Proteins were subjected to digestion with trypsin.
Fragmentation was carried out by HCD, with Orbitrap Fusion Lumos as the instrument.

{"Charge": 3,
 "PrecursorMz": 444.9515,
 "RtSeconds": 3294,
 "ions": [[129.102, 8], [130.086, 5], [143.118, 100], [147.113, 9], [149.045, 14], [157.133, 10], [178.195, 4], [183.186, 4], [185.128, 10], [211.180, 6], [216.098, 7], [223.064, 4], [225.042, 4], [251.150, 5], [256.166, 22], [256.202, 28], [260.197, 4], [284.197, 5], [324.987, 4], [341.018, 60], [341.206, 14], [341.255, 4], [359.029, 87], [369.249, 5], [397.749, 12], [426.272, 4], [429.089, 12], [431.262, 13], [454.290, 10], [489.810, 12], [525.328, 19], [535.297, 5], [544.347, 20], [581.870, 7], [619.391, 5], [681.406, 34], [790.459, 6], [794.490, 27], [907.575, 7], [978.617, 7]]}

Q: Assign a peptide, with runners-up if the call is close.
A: [+57.0215]-ILAAILHLGNLK
Certainty: 85%

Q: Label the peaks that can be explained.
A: 147.113 is y1; 260.197 is y2; 431.262 is y4; 544.347 is y5; 681.406 is y6; 341.206 is y6^2+; 794.490 is y7; 397.749 is y7^2+; 907.575 is y8; 454.290 is y8^2+; 978.617 is y9; 489.810 is y9^2+; 525.328 is y10^2+; 581.870 is y11^2+; 284.197 is b2; 426.272 is b4; 129.102 is y1-H2O; 130.086 is y1-NH3; 143.118 is a1; 256.202 is a2; 157.133 is internal LA-CO; 185.128 is internal LA; 251.150 is internal LH; 256.166 is internal LAA; 369.249 is internal LAAI

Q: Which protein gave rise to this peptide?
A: Unconventional myosin-Id (MYO1D, O94832), residues 270 to 281.

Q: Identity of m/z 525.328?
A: Ion: y10^2+. m/z: 525.328. Corresponds to the last 10 residues (AAILHLGNLK), charge 2+.